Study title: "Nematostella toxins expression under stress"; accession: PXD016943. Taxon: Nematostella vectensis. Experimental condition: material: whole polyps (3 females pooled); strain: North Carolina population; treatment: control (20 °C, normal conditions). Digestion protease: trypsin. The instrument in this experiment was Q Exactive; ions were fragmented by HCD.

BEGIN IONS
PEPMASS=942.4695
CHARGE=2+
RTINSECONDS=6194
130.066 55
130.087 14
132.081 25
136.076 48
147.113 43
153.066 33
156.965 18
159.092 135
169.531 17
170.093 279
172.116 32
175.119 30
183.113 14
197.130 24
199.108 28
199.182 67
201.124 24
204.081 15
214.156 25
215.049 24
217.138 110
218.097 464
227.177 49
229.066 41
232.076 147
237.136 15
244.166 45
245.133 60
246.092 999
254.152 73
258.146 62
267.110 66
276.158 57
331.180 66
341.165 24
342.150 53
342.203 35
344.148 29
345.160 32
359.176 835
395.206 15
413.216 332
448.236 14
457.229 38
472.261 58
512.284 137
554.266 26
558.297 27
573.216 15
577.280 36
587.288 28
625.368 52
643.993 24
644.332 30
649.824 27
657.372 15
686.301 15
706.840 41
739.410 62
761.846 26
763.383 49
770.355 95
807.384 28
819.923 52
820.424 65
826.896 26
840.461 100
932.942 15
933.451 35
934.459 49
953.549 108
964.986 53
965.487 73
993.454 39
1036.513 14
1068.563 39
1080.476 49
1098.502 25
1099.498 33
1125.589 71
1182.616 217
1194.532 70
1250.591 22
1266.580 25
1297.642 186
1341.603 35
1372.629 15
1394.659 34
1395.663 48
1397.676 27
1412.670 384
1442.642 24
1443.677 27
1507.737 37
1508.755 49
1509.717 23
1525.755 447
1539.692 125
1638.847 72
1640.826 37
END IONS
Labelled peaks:
  147.113 y1
  276.158 y2
  413.216 y3
  512.284 y4
  625.368 y5
  739.410 y6
  840.461 y7
  953.549 y8
  1068.563 y9
  1125.589 y10
  1182.616 y11
  1297.642 y12
  1412.670 y13
  706.840 y13^2
  1525.755 y14
  763.383 y14^2
  1638.847 y15
  819.923 y15^2
  246.092 b2
  359.176 b3
  472.261 b4
  587.288 b5
  130.087 y1-NH3
  258.146 y2-H2O
  395.206 y3-H2O
  1394.659 y13-H2O
  1507.737 y14-H2O
  229.066 b2-NH3
  341.165 b3-H2O
  342.150 b3-NH3
  218.097 a2
  331.180 a3
  199.182 internal-IL-CO
  217.138 internal-MI-CO
  227.177 internal-IL
  237.136 internal-VH
  245.133 internal-MI
  267.110 internal-HE
  342.203 internal-ILD
  344.148 internal-LDD
  457.229 internal-ILDD
  820.424 y15^2+i
  1395.663 y13-H2O+i
Leading candidate: NMILDDGGDLTNLVHEK (0.99)
Elemental formula: C79H130N22O29S | Monoisotopic mass: 1882.9095 Da | Precursor mass error: +7.9 ppm | Protein's organism: Nematostella vectensis